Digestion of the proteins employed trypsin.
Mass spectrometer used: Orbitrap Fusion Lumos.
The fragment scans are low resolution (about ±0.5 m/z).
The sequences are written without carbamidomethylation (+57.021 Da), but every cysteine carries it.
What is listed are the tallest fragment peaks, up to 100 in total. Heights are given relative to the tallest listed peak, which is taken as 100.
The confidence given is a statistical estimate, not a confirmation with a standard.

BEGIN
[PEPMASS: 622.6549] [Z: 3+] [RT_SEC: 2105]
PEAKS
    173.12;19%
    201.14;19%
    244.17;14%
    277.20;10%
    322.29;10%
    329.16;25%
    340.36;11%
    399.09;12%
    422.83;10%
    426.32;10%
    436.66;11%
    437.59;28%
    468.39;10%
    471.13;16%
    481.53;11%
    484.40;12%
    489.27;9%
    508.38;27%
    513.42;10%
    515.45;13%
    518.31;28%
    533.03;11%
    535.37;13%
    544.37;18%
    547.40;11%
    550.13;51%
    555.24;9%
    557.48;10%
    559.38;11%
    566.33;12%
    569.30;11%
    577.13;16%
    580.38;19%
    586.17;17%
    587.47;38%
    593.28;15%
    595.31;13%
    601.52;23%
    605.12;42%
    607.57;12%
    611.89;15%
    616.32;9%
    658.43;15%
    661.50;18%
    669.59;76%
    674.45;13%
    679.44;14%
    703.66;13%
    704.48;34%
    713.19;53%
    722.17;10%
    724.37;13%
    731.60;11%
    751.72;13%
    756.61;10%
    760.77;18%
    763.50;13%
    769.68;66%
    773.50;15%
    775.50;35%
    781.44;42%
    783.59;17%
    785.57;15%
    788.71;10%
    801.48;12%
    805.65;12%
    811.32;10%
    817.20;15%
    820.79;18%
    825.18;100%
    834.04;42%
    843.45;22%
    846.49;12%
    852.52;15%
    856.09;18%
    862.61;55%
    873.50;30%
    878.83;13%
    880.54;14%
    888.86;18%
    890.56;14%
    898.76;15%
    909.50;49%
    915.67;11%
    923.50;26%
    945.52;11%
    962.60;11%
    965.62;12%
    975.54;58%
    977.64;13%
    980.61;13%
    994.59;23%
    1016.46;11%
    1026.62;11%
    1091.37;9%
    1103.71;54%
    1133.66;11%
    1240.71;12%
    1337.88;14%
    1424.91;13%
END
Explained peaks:
518.31,y4
704.48,y5 +W
775.50,y6 +A
862.61,y7 +S
975.54,y8 +L
1103.71,y9 +Q
1240.71,y10 +H
1337.88,y11 +P
669.59,y11²⁺
1424.91,y12 +S
713.19,y12²⁺
769.68,y13²⁺ +I
201.14,b2 +AE
329.16,b3 +Q
763.50,b7
731.60,b13²⁺
846.49,b15²⁺ +ET
173.12,a2
Suggested sequence: AEQISPHQLSAWLETR - 99%
Molecular formula: C82H128N24O26
Calculated mass: 1864.9432 Da
Intensity explained: 30%
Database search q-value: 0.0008
Order taken from the database: A1-E2, E14-T15